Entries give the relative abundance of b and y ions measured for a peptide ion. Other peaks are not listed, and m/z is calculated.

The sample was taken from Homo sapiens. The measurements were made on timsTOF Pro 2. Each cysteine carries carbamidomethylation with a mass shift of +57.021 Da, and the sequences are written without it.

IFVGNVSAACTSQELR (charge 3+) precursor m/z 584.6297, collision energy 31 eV
-----
261.160  28 "b2"
288.203  15 "y2"
360.228  25 "b3"
417.246  26 "y3"
417.250  18 "b4"
447.211  60 "y7++"
518.248  27 "y9++"
531.293  29 "b5"
545.304  27 "y4"
611.298  23 "y11++"
630.361  23 "b6"
632.336  100 "y5"
717.393  19 "b7"
733.384  67 "y6"
746.365  4 "y14++"
788.430  45 "b8"
819.899  19 "y15++"
859.467  17 "b9"
893.415  31 "y7"
964.452  41 "y8"
1019.498  10 "b10"
1035.489  23 "y9"
1122.521  22 "y10"
1207.578  11 "b12"
-----

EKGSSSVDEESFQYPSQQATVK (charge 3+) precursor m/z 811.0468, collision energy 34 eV
-----
347.229  21 "y3"
429.738  46 "y8++"
489.230  2 "b5"
511.269  65 "y9++"
568.241  36 "b11++"
575.299  30 "y10++"
648.833  32 "y11++"
674.383  22 "y6"
675.331  27 "b7"
692.349  30 "y12++"
705.805  24 "b13++"
761.415  18 "y7"
787.336  17 "b14++"
790.358  19 "b8"
835.863  26 "b15++"
858.468  100 "y8"
919.400  23 "b9"
1021.531  18 "y9"
1048.443  22 "b10"
1143.014  5 "b21++"
1149.590  16 "y10"
1282.543  12 "b12"
1410.602  12 "b13"
1573.665  6 "b14"
-----

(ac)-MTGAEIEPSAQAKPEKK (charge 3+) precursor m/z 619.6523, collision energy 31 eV
-----
275.208  38 "y2"
332.127  33 "b3"
403.165  51 "b4"
414.751  42 "y7++"
501.303  27 "y4"
532.207  30 "b5"
542.311  64 "y10++"
606.833  46 "y11++"
629.398  49 "y5"
663.375  100 "y12++"
700.435  23 "y6"
727.896  62 "y13++"
763.415  40 "y14++"
791.925  48 "y15++"
842.449  34 "y16++"
899.531  24 "y8"
986.563  29 "y9"
1083.616  25 "y10"
1212.658  26 "y11"
1325.742  35 "y12"
-----

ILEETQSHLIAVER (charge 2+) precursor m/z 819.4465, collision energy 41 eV
-----
304.162  41 "y2"
356.218  56 "b3"
403.230  46 "y3"
474.267  47 "y4"
485.261  32 "b4"
586.308  42 "b5"
587.351  60 "y5"
700.435  37 "y6"
714.367  30 "b6"
801.399  31 "b7"
837.494  22 "y7"
924.526  100 "y8"
938.458  32 "b8"
1051.542  26 "b9"
1052.585  31 "y9"
1153.632  38 "y10"
1164.626  38 "b10"
1282.675  39 "y11"
-----

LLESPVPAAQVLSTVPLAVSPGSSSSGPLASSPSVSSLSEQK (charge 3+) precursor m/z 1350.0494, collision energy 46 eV
-----
404.214  51 "y3"
491.246  62 "y4"
639.371  64 "b6"
691.362  62 "y6"
778.394  16 "y7"
878.498  40 "b9"
1038.508  61 "y22++"
1061.547  71 "y10"
1082.024  65 "y23++"
1235.611  36 "y12"
1272.145  77 "y27++"
1306.649  40 "y13"
1321.680  100 "y28++"
1505.857  76 "b15"
-----

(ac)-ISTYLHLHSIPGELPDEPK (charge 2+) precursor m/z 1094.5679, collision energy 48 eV
-----
244.166  32 "y2"
1094.563  100 "b9"
1094.573  60 "y10"
1318.664  27 "y12"
1361.721  4 "b12"
-----

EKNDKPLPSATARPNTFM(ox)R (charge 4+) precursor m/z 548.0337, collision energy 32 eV
-----
469.223  48 "y3"
469.237  48 "y7++"
487.215  41 "b4"
590.798  34 "y10++"
591.312  59 "b11++"
615.310  48 "b5"
634.314  66 "y11++"
682.841  100 "y12++"
684.313  8 "y5"
712.362  25 "b6"
739.383  23 "y13++"
781.366  91 "y6"
787.909  36 "y14++"
825.446  49 "b7"
851.956  55 "y15++"
934.487  38 "b17++"
937.467  30 "y7"
966.491  28 "y17++"
-----

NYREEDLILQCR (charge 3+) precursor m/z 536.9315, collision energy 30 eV
-----
463.208  42 "y3"
576.292  56 "y4"
689.376  38 "y5"
802.460  23 "y6"
807.327  100 "b6"
920.411  79 "b7"
1033.495  50 "b8"
-----

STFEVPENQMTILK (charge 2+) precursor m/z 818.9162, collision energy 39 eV
-----
465.198  46 "b4"
474.329  26 "y4"
564.266  100 "b5"
605.369  7 "y5"
733.428  20 "y6"
847.471  11 "y7"
904.405  10 "b8"
1073.566  56 "y9"
1172.634  27 "y10"
-----

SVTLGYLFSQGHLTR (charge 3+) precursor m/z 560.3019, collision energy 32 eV
-----
288.155  34 "b3"
356.198  59 "y6++"
389.251  41 "y3"
399.714  31 "y7++"
473.249  47 "y8++"
526.310  41 "y4"
529.791  42 "y9++"
583.331  90 "y5"
611.322  55 "y10++"
639.833  100 "y11++"
696.375  45 "y12++"
711.390  27 "y6"
746.899  49 "y13++"
798.422  79 "y7"
945.490  64 "y8"
1058.574  28 "y9"
1278.659  22 "y11"
-----

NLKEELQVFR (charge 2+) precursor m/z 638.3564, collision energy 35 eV
-----
356.229  59 "b3"
421.256  50 "y3"
485.272  34 "b4"
549.314  13 "y4"
614.314  51 "b5"
662.398  36 "y5"
727.398  76 "b6"
791.441  36 "y6"
920.484  100 "y7"
954.525  58 "b8"
1048.579  50 "y8"
-----

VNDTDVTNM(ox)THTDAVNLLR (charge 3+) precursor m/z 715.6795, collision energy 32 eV
-----
329.146  69 "b3"
401.287  52 "y3"
430.193  69 "b4"
515.330  49 "y4"
545.220  80 "b5"
644.289  50 "b6"
685.436  40 "y6"
700.851  11 "y12++"
751.375  87 "y13++"
800.462  80 "y7"
800.909  61 "y14++"
858.423  49 "y15++"
901.510  44 "y8"
908.947  100 "y16++"
966.460  43 "y17++"
1023.481  54 "y18++"
1038.569  45 "y9"
-----

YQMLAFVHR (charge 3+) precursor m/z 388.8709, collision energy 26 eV
-----
206.127  96 "y3++"
312.178  63 "y2"
411.246  66 "y3"
558.315  45 "y4"
629.352  100 "y5"
742.436  61 "y6"
873.476  48 "y7"
-----

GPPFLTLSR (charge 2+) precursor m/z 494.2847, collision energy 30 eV
-----
252.134  33 "b3"
375.235  34 "y3"
399.203  39 "b4"
476.283  44 "y4"
589.367  61 "y5"
726.419  21 "b7"
736.435  42 "y6"
833.488  100 "y7"
930.541  49 "y8"
-----